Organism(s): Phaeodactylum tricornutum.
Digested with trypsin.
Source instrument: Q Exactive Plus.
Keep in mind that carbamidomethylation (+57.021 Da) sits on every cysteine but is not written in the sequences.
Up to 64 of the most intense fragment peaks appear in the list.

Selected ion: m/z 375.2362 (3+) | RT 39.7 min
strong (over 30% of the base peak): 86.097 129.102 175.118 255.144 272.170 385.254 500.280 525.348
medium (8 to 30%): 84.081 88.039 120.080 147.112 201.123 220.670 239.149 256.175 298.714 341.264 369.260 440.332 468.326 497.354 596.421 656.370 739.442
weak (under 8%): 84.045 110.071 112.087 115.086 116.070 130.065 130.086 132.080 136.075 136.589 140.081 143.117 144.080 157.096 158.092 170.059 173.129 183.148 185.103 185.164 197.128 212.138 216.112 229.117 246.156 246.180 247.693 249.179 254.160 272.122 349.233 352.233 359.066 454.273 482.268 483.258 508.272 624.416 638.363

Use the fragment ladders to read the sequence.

Given a precursor m/z of 375.2362 and a charge of 3+, the neutral mass equals 1122.687 Da.

We read the y series from the C-terminus, starting from water plus a proton (19.018):
y1 175.118: +156.100 = R
y2 272.170: +97.052 = P
y3 385.254: +113.084 = L/I
y4 500.280: +115.026 = D
y? 656.370: +156.090 = maybe R, or G + V; order not shown
What is left from the last y ion to MH+: 467.32 = a gap that this step does not resolve

We read the b series from the N-terminus, starting from a proton (1.007):
b2 256.175: +255.168 = maybe R + V; order not shown
b3 369.260: +113.085 = L/I
b4 468.326: +99.066 = V
b5 525.348: +57.022 = G
b6 624.416: +99.068 = V
b7 739.442: +115.026 = D
Remainder from the last b ion to MH+ minus water: 366.24 = a gap that this step does not resolve

Reading, N- to C-terminus: {255.168}LVGVDLPR (unresolved stretches are given as masses). Each L may be isoleucine.

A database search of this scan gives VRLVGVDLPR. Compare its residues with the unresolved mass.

- VR: calculated 255.170, observed 255.168
The peptide's calculated mass is 1122.687 Da.

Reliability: firm
Peaks accounted for: 86.10 (immonium L/I), 88.04 (immonium D), 112.09 (immonium R-NH3), 120.08 (b2-NH3 2+), 129.10 (int. VG-CO), 136.59 (y2 2+), 157.10 (int. VG), 158.09 (y1-NH3), 175.12 (y1), 201.12 (int. DL-CO), 229.12 (int. DL), 239.15 (b2-NH3), 254.16 (y2-H2O), 255.14 (y2-NH3), 256.18 (b2), 272.12 (int. GVD), 272.17 (y2), 341.26 (a3), 352.23 (b3-NH3), 369.26 (b3), 385.25 (y3), 440.33 (a4), 468.33 (b4), 482.27 (y4-H2O), 483.26 (y4-NH3), 497.35 (a5), 500.28 (y4), 525.35 (b5), 596.42 (a6), 624.42 (b6), 638.36 (y6-H2O), 656.37 (y6), 739.44 (b7)